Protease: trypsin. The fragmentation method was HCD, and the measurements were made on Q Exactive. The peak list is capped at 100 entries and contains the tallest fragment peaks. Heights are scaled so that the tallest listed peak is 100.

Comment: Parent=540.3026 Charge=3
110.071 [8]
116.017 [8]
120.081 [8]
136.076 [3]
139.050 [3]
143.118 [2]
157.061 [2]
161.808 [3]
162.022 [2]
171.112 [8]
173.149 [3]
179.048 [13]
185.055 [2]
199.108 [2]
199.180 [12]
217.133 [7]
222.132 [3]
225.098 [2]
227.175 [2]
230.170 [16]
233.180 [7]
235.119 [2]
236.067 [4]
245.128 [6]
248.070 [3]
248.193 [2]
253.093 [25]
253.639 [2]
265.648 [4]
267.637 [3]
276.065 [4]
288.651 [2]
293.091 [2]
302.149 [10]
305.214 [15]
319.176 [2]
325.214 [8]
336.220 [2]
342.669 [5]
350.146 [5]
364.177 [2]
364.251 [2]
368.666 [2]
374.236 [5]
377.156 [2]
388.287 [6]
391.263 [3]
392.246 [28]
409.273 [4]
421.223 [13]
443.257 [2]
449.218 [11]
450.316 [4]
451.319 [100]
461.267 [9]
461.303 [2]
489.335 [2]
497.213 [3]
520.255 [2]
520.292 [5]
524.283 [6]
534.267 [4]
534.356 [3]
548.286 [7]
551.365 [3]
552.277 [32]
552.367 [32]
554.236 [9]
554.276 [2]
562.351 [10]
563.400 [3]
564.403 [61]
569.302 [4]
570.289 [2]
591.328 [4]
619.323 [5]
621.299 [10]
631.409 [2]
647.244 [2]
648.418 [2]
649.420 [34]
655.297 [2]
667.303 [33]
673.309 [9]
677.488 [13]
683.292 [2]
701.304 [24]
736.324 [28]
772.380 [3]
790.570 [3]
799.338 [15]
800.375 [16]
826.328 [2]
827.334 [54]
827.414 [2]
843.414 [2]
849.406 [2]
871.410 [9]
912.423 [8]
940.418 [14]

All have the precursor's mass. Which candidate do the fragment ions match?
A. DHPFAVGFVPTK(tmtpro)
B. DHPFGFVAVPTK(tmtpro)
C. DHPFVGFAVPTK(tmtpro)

Answer: B
Series b and y, matched ions: 9 for A, 12 for B and 10 for C.

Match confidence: firm, 99%
Peak annotations: [(451.319, "y1"), (552.367, "y2"), (649.420, "y3"), (325.214, "y3²⁺"), (253.093, "b2"), (350.146, "b3"), (497.213, "b4"), (554.236, "b5"), (701.304, "b6"), (800.375, "b7"), (871.410, "b8"), (534.267, "b10²⁺"), (534.356, "y2-H2O"), (631.409, "y3-H2O"), (683.292, "b6-H2O"), (225.098, "a2"), (673.309, "a6"), (772.380, "a7"), (843.414, "a8"), (302.149, "internal-PFG"), (449.218, "internal-PFGF"), (548.286, "internal-PFGFV"), (619.323, "internal-PFGFVA"), (110.071, "imm(H)"), (120.081, "imm(F)"), (305.214, "cleaved tag")]